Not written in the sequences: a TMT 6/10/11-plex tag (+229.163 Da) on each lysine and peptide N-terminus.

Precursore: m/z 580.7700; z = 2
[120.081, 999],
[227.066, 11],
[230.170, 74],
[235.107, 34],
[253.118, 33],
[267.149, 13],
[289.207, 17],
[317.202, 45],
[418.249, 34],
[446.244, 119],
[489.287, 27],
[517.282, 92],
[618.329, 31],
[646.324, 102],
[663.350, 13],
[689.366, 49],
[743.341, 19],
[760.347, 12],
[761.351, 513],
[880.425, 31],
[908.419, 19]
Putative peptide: SEAEDFFS
ID confidence: almost certain
Modifications: only the fixed ones
Theoretical neutral mass: 1159.5236 Da
Precursor error: +1.6 ppm
Share of listed intensity explained: 96%
Cleavages seen: 6 of 7
Neutral mass: 1159.525 Da
Specificity: one end was not made by the enzyme
Order taken from the database: F7-S8
Ion assignments: imm F = 120.081, intact tag = 230.170, y2-H2O = 235.107, y2 = 253.118, a1 = 289.207, b1 = 317.202, a2 = 418.249, b2 = 446.244, a3 = 489.287, b3 = 517.282, a4 = 618.329, b4 = 646.324, b5-H2O = 743.341, b5 = 761.351, a6 = 880.425, b6 = 908.419

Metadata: The biological source of the sample is Lathyrus oleraceus subsp. oleraceus. Protease for the digest: trypsin. Instrument used: Q Exactive. Fragmentation used: HCD.